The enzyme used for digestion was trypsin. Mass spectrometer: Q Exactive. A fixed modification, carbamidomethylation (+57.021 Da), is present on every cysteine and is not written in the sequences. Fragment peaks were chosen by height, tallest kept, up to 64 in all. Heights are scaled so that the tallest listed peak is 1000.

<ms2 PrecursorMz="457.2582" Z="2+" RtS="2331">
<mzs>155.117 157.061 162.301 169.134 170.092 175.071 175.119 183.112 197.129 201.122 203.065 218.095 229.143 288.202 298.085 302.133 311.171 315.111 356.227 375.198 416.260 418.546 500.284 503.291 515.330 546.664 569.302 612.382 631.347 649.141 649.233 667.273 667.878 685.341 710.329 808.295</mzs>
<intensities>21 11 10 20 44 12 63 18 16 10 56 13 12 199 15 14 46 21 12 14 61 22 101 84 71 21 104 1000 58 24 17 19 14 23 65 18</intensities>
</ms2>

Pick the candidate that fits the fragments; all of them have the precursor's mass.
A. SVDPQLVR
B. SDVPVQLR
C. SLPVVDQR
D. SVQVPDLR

The answer is B, SDVPVQLR. b and y ions matched to peaks: 4 for A, 8 for B, 2 for C and 3 for D.

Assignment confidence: firm, 99%
Matched peaks:
internal VP-CO	169.134
a_2	175.071
y_1	175.119
internal VP	197.129
b_2	203.065
y_2	288.202
b_3	302.133
y_6^2	356.227
y_3	416.260
y_4	515.330
y_5	612.382